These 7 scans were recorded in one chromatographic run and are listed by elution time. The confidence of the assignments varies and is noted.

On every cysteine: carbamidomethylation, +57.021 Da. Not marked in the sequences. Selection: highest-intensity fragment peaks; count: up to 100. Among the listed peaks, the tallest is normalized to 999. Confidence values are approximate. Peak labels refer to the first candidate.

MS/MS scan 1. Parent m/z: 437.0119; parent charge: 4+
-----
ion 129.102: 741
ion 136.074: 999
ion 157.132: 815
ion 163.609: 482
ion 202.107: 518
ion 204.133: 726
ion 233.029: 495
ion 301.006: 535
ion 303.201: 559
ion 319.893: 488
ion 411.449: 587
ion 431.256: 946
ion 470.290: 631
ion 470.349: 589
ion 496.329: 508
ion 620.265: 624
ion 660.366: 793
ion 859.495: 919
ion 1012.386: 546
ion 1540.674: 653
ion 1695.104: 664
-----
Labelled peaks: 129.102 b2 2+, 136.074 imm. Y, 204.133 y2, 303.201 y3, 431.256 y5, 470.290 y11-H2O 2+, 660.366 y8, 859.495 b8
Best hit: KKPAYTVAILGATGAVGK, probable, 90%

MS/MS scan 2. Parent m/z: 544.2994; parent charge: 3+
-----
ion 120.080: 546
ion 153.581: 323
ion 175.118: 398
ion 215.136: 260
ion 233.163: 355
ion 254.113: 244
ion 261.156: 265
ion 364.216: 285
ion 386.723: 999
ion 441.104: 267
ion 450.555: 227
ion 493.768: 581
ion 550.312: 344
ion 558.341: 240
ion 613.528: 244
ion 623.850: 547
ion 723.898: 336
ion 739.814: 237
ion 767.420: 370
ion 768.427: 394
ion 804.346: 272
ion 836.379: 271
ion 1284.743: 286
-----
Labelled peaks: 120.080 imm. F, 175.118 y1, 233.163 internal IF-CO, 254.113 b3-H2O, 261.156 internal IF, 386.723 y7 2+, 493.768 y9 2+, 550.312 y10 2+, 623.850 y11 2+, 723.898 y13 2+, 767.420 y14 2+
Best hit: PSSIFIVDSSPAVRR, confident, 99%

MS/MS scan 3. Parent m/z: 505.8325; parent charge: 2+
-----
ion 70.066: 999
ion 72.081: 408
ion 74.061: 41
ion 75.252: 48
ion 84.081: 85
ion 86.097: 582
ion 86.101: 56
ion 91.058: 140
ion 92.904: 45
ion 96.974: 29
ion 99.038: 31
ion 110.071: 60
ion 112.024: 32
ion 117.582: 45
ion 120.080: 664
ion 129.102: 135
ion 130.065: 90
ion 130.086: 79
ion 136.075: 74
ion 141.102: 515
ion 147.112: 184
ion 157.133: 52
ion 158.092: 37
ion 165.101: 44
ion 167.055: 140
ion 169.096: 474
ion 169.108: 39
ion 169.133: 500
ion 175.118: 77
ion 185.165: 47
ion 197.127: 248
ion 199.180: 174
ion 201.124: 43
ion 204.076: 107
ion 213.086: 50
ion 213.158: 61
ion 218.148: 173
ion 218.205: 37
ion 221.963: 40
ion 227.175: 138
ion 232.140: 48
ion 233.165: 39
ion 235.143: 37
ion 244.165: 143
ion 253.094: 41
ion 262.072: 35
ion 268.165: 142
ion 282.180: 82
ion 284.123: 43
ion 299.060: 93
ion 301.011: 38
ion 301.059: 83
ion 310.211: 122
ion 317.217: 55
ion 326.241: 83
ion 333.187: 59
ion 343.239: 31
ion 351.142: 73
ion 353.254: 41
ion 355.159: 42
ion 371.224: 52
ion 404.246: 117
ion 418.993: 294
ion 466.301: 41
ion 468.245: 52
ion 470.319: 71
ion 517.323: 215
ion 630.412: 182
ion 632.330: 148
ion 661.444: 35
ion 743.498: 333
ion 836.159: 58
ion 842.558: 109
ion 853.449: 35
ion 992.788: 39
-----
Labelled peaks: 70.066 imm. P, 72.081 imm. V, 84.081 imm. K-NH3, 86.097 imm. L/I, 129.102 y1-H2O, 130.086 y1-NH3, 141.102 a2, 147.112 y1, 169.096 b2, 169.133 internal PV-CO, 185.165 internal VL-CO, 197.127 internal PV, 199.180 internal LL-CO, 201.124 y2-NH3, 213.158 internal VL, 218.148 y2, 227.175 internal LL, 268.165 b3, 310.211 internal PVL, 317.217 y3, 326.241 internal VLL, 371.224 internal LSVA, 404.246 y4, 470.319 y9 2+, 517.323 y5, 630.412 y6, 743.498 y7, 842.558 y8
Best hit: APVLLLSVAK, confident, 99%

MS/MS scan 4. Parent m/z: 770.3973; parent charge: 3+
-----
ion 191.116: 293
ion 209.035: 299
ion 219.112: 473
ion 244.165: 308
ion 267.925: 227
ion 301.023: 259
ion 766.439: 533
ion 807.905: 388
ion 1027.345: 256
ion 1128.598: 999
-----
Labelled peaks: 191.116 a2, 219.112 b2, 766.439 y6, 807.905 y14 2+, 1128.598 y9
Best hit: FALSYIGEDGKPHQPIMIHR, possible, 60%

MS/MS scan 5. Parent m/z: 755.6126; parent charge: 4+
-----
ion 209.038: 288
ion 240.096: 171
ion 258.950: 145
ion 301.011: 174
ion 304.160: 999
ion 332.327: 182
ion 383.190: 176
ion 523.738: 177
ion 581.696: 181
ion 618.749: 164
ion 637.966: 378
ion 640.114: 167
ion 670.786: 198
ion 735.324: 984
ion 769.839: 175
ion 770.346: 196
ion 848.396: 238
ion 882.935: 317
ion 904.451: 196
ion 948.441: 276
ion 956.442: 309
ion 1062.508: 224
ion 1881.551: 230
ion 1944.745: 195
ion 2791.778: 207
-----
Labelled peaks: 304.160 y2, 383.190 internal PGVE, 735.324 y6, 848.396 y7, 882.935 b16 2+
Best hit: LPGVEQAHSCFGRPDIIM[Oxidation]FISTQDER, possible, 60%

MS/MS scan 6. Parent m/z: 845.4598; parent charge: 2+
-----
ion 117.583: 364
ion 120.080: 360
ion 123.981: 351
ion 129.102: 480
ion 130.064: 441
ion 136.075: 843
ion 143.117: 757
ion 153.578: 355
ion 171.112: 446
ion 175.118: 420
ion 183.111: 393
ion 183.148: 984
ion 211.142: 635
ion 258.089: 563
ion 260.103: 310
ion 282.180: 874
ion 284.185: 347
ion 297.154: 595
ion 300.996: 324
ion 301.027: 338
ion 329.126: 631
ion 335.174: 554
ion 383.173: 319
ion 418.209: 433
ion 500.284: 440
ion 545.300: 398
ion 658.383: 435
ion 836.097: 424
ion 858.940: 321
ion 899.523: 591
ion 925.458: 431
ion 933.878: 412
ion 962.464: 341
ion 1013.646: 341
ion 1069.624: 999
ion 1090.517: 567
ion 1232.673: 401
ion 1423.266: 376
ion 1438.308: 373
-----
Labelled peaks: 136.075 imm. Y, 143.117 a2, 171.112 b2, 175.118 y1, 545.300 y5, 658.383 y6, 899.523 y8, 1069.624 y10
Best hit: GIEGTYGIQLLGEIAR, probable, 90%

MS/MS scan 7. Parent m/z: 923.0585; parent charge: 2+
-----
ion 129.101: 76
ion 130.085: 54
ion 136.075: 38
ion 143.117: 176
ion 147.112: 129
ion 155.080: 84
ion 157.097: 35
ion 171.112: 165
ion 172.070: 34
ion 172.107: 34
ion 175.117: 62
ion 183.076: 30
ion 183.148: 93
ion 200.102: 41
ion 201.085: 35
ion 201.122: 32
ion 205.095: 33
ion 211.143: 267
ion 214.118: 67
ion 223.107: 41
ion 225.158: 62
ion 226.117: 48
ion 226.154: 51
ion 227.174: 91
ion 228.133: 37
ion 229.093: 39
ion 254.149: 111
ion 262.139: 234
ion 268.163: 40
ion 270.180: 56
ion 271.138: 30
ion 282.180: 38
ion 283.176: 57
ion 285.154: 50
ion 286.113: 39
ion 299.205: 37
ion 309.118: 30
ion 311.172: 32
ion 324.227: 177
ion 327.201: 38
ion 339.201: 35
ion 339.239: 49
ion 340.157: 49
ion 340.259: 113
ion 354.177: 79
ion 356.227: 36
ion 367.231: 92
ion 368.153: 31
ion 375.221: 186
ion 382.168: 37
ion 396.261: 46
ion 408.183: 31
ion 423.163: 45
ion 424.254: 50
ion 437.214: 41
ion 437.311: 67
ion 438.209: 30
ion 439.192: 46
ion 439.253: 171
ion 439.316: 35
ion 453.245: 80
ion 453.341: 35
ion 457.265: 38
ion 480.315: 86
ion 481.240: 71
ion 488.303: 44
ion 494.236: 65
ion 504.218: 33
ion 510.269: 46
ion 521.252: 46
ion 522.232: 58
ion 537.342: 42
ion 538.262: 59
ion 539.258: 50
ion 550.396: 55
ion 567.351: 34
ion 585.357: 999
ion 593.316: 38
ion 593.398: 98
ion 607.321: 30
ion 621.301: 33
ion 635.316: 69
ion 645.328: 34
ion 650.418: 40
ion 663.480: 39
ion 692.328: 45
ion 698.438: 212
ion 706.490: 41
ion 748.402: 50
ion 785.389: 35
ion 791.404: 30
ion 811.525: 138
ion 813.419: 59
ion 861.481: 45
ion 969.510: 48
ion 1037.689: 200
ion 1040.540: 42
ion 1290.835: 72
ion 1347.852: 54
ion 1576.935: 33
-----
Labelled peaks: 129.101 y1-H2O, 130.085 y1-NH3, 143.117 a2, 147.112 y1, 155.080 internal GP, 157.097 internal VG, 171.112 b2, 172.070 internal GN, 183.148 internal LP-CO, 211.143 internal LP, 214.118 internal VGG, 227.174 internal II, 229.093 internal GGN, 254.149 internal PGV, 262.139 y2, 270.180 b3, 286.113 internal GGNG, 299.205 a4, 311.172 internal GPGV, 324.227 internal LLP, 327.201 b4, 340.259 internal IIL, 367.231 internal PGVI, 375.221 y3, 437.311 internal ILLP, 439.253 internal PLID, 453.341 internal IILL, 480.315 internal PGVII, 481.240 b6-NH3, 488.303 y4, 538.262 b7-NH3, 567.351 y5-H2O, 585.357 y5, 593.398 internal PGVIIL, 635.316 b8-NH3, 692.328 b9-NH3, 698.438 y6, 791.404 b10-NH3, 811.525 y7, 1037.689 y9, 1290.835 y12, 1347.852 y13
Best hit: GLVGGNGPGVIILLPLIDK, confident, 99%

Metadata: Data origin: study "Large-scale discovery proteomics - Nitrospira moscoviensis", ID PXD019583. Species of origin: Nitrospira moscoviensis. The peptides result from digestion with trypsin. MS instrument: Q Exactive.